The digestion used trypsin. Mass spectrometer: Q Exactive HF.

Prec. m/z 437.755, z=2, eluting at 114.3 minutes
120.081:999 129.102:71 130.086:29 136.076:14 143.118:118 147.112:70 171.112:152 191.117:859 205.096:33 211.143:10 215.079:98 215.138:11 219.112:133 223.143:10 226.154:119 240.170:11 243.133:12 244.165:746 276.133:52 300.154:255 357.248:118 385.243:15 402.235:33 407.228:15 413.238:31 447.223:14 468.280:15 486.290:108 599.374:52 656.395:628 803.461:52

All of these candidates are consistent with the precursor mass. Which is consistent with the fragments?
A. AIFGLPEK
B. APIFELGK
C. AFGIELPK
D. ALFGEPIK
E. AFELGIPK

C. The number of matched b and y ions is 4 for A, 3 for B, 10 for C, 5 for D and 7 for E.

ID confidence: very strong
Labelled peaks:
120.081 → imm. F
129.102 → y1-H2O+
130.086 → y1-NH3+
143.118 → int(GI-CO)
147.112 → y1+
171.112 → int(GI)
191.117 → a2+
205.096 → int(FG)
211.143 → int(LP)
215.138 → int(IE-CO)
219.112 → b2+
226.154 → y2-H2O+
243.133 → int(IE)
244.165 → y2+
276.133 → b3+
300.154 → int(GIE)
357.248 → y3+
402.235 → y7++
413.238 → int(GIEL)
447.223 → int(FGIE)
468.280 → y4-H2O+
486.290 → y4+
599.374 → y5+
656.395 → y6+
803.461 → y7+